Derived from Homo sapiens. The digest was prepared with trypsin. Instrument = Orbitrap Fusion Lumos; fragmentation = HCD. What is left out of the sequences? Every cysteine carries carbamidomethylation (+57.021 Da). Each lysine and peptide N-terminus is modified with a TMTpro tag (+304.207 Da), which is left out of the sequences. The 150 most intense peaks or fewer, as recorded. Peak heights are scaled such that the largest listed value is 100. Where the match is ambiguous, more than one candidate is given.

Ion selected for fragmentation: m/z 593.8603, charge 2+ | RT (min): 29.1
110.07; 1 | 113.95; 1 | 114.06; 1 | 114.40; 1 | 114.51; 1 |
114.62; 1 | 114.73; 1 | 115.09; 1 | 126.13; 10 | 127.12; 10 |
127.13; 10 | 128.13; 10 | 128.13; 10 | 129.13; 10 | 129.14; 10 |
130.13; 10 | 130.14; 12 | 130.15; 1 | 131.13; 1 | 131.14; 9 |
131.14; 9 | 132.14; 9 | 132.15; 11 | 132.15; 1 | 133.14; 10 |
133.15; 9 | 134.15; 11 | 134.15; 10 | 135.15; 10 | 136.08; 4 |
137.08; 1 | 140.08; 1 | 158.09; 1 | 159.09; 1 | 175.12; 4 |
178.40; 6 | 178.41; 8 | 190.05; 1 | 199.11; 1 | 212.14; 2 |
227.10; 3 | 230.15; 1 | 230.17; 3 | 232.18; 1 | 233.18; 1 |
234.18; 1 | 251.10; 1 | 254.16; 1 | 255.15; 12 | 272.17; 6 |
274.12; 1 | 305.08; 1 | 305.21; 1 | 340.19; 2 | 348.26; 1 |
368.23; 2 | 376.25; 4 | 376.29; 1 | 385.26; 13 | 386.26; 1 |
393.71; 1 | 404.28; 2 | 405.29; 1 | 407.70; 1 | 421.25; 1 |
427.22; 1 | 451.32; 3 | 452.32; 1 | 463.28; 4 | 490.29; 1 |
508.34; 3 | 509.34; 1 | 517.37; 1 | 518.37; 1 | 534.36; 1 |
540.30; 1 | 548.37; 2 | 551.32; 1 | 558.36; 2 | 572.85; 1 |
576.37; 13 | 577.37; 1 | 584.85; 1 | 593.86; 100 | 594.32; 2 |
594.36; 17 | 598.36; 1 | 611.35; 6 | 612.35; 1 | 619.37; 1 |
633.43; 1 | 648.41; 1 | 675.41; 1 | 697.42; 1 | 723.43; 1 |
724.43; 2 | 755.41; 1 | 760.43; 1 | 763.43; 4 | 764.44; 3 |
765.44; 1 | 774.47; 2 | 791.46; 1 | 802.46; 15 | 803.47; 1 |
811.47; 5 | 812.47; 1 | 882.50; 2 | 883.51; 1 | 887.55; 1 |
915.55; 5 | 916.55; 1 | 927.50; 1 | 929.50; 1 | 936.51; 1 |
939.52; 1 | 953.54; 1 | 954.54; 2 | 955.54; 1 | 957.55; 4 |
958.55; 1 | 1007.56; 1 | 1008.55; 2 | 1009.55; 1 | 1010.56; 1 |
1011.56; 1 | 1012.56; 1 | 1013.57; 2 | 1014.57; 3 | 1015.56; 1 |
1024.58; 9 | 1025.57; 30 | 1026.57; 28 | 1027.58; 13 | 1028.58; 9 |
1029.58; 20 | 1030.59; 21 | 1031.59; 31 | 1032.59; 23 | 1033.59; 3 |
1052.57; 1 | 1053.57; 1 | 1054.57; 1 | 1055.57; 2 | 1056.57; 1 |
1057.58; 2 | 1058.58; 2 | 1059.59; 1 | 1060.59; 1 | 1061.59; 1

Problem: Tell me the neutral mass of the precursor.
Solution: The value is 1185.706 Da, the product of (m/z − 1.00728) and 2.

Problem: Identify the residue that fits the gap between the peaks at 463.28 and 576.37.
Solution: Peak-to-peak difference 113.09; matches leucine or isoleucine (L/I), residue mass 113.08.

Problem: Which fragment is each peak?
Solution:
* 126.13 = reporter ion
* 127.12 = reporter ion
* 127.13 = reporter ion
* 128.13 = reporter ion
* 128.13 = reporter ion
* 129.13 = reporter ion
* 129.14 = reporter ion
* 130.13 = reporter ion
* 130.14 = reporter ion
* 130.15 = reporter ion
* 131.13 = reporter ion
* 131.14 = reporter ion
* 131.14 = reporter ion
* 132.14 = reporter ion
* 132.15 = reporter ion
* 132.15 = reporter ion
* 133.14 = reporter ion
* 133.15 = reporter ion
* 134.15 = reporter ion
* 134.15 = reporter ion
* 135.15 = reporter ion
* 158.09 = y1-NH3
* 175.12 = y1
* 254.16 = y2-H2O
* 255.15 = y2-NH3
* 272.17 = y2
* 305.21 = cleaved tag
* 340.19 = LPE internal
* 348.26 = a1
* 368.23 = y3-NH3
* 376.25 = b1
* 385.26 = y3
* 386.26 = y3+i
* 427.22 = SLPE internal
* 463.28 = b2
* 548.37 = a3
* 558.36 = b3-H2O
* 576.37 = b3
* 577.37 = b3+i
* 584.85 = precursor-H2O²⁺
* 593.86 = precursor²⁺
* 594.36 = precursor²⁺+i
* 611.35 = y5
* 612.35 = y5+i
* 724.43 = y6
* 774.47 = a5
* 802.46 = b5
* 803.47 = b5+i
* 811.47 = y7
* 812.47 = y7+i
* 887.55 = a6
* 915.55 = b6
* 916.55 = b6+i

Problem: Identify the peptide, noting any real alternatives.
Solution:
1. ASLPELPR [high]

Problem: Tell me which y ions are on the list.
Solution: y1, y2, y3, y5, y6 and y7.